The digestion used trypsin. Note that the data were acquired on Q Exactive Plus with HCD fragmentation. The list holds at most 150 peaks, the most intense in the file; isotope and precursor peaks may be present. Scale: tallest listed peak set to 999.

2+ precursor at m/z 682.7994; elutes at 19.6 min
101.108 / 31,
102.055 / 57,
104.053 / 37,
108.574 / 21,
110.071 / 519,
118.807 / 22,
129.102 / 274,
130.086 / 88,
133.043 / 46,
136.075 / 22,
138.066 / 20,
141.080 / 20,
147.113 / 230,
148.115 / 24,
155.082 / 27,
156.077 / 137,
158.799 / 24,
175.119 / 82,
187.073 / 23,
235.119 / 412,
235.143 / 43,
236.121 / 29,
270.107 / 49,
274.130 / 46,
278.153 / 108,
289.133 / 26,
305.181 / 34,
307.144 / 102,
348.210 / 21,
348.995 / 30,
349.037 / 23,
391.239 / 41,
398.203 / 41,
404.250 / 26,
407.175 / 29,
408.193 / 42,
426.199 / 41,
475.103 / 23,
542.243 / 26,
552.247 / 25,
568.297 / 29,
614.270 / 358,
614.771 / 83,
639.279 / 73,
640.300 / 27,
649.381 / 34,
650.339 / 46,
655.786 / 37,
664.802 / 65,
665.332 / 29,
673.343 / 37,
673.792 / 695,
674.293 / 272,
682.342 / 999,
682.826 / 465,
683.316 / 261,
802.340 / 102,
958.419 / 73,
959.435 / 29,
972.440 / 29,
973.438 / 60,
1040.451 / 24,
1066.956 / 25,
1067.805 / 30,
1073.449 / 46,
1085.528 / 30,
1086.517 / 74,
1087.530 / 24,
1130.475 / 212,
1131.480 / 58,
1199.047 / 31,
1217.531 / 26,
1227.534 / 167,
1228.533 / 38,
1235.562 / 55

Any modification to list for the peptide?
Yes, it has carbamidomethylation on C12.

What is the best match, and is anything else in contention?
  HPGDGVYSGSTC(cam)K: 99%

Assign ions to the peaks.
K immonium 101.108, H immonium 110.071, y1-H2O 129.102, y1-NH3 130.086, C(cam) immonium 133.043, Y immonium 136.075, y1 147.113, y1 M+1 148.115, int(PG) 155.082, b2 235.119, b2 M+1 236.121, int(PGD) 270.107, b3-H2O 274.130, y2-H2O 289.133, y2 307.144, b4 407.175, y3 408.193, int(PGDGV) 426.199, y5 552.247, y12++ 614.270, y12++ M+1 614.771, y6 639.279, p-H2O++ 673.792, p-H2O++ M+1 674.293, y7 802.340, y9 958.419, b11-H2O 1040.451, y10 1073.449, y11 1130.475, y11 M+1 1131.480, y12 1227.534, y12 M+1 1228.533

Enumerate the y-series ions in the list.
y1, y2, y3, y5, y6, y7, y9, y10, y11 and y12.